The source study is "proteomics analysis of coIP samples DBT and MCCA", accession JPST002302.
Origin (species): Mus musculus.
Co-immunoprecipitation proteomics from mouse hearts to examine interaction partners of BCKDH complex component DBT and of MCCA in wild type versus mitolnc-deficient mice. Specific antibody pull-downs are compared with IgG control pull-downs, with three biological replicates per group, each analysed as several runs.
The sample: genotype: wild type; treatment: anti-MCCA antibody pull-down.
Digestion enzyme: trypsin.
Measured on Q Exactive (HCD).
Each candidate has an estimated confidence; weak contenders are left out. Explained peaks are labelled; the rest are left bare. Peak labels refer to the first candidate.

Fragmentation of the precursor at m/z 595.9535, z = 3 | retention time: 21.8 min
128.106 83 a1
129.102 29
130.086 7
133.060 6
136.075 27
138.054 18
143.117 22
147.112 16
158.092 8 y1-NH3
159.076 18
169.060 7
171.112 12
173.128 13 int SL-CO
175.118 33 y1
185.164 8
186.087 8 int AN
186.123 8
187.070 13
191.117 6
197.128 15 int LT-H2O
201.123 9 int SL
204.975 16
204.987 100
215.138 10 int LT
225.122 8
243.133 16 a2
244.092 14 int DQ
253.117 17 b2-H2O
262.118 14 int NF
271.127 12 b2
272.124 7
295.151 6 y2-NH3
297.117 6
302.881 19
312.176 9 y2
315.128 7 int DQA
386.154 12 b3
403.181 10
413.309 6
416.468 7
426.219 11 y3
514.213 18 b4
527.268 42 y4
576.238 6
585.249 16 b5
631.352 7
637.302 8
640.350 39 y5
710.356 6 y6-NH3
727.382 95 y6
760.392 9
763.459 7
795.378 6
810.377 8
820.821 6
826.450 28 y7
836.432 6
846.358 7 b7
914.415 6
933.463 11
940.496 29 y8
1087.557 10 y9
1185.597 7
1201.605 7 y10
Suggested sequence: (+42.01)-LDDQANFNVSLTNHR (confidence 90%)
Modifications: acetylation on the N-terminus
Molecular formula: C75H116N24O27
Calculated monoisotopic mass: 1784.8442 Da
Mass error: -3.1 ppm
Explained intensity: 56%
Backbone bonds with an ion: 13 of 14
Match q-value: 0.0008
Source protein: Titin (Ttn, A2ASS6)
Position in protein: 14492-14506
Species: Mus musculus
Measured neutral mass: 1784.839 Da
Order not shown by the fragments: L1-D2